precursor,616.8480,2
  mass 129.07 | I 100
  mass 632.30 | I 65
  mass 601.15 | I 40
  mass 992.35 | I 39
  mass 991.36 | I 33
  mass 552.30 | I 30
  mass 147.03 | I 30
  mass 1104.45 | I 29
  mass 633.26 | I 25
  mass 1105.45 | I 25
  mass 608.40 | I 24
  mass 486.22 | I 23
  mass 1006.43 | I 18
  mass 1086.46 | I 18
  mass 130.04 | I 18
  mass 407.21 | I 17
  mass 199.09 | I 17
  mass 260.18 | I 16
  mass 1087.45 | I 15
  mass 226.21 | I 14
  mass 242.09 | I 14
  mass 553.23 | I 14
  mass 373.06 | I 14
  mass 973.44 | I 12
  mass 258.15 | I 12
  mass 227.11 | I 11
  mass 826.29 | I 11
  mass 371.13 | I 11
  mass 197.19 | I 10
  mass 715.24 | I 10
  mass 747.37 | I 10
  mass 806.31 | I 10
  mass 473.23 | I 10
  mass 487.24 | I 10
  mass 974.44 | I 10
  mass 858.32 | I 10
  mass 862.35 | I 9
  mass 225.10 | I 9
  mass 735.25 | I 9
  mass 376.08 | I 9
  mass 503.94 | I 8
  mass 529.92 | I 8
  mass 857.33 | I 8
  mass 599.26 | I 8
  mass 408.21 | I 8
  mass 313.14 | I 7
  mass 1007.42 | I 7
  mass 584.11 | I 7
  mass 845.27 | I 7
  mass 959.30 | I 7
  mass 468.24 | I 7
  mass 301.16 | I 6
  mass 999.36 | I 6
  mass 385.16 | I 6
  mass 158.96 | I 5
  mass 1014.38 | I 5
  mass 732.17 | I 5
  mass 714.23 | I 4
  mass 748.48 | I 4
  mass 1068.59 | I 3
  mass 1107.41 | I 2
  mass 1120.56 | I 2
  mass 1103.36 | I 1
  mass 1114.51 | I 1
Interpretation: KLEDDPKFLK (very strong)
Mods: none; Elemental formula: C57H93N13O17; Precursor error: +0.2 ppm; Matched intensity: 57%; Backbone bonds with an ion: 8 of 9; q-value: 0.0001
Ion assignments: 129.07: y1-H2O, 147.03: y1, 225.10: b2-NH3, 242.09: b2, 260.18: y2, 301.16: b5++, 371.13: b3, 407.21: y3, 468.24: b4-H2O, 486.22: b4, 487.24: b4 isotope, 584.11: b5-NH3, 601.15: b5, 632.30: y5, 633.26: y5 isotope, 747.37: y6, 748.48: y6 isotope, 826.29: b7, 845.27: y7-NH3, 862.35: y7, 973.44: b8, 991.36: y8, 1068.59: b9-H2O, 1086.46: b9, 1104.45: y9, 1105.45: y9 isotope

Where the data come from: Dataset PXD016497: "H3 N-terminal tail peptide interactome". The sample originates from Xenopus laevis. Sample details: material: egg extract; extract: biotinylated H3.3 N-terminal tail peptide pull-down, streptavidin beads. Enzyme: trypsin. Spectra were acquired by HCD fragmentation; the instrument was Orbitrap Fusion. Expect fragment mass errors of up to 0.5 m/z.